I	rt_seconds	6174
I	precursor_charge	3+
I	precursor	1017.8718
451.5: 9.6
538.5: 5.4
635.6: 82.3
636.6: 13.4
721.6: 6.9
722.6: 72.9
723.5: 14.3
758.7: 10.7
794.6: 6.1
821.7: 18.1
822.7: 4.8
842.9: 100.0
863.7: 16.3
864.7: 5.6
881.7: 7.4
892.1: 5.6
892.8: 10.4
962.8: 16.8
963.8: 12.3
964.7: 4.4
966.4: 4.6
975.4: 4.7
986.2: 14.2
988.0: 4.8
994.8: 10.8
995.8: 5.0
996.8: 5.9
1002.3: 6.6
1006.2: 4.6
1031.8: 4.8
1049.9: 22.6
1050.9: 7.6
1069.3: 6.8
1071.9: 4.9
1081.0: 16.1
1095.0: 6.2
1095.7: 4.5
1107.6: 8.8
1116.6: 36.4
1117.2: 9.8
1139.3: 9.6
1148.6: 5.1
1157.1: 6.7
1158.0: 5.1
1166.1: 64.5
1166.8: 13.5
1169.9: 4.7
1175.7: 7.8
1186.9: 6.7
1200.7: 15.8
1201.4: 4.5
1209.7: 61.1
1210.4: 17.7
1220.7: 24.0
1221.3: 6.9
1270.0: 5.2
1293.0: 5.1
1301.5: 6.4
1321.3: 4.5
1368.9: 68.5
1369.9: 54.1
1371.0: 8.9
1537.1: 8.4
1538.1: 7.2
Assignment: QPSWDPSPVSSTVPAPSPLSAAAVSPSK(+304.21) [90%]
Monoisotopic mass: 3050.5885 Da
Species: Homo sapiens
Neutral mass: 3050.594 Da
Assigned peaks:
y1 451.5
y2 538.5
y3 635.6
y3 isotope 636.6
y4 722.6
y4 isotope 723.5
y13++ 758.7
y5 821.7
y5 isotope 822.7
y15++ 842.9
y16++ 892.1
y6 892.8
y18++ 986.2
b9 994.8
b9 isotope 995.8
b22-H2O++ 1071.9
b22++ 1081.0
b27++ 1301.5
b13 1368.9
b13 isotope 1369.9
b15 1537.1
b15 isotope 1538.1

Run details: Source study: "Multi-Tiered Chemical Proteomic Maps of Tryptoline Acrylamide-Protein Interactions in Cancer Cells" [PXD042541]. The sample comes from Homo sapiens. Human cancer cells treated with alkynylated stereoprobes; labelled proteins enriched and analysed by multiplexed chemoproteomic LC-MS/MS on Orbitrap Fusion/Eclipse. Conditions of this sample: strain: Ramos; material: cells. Proteolysis was carried out with trypsin. Fragmentation was carried out by CID. The fragment scans are low resolution (about ±0.5 m/z).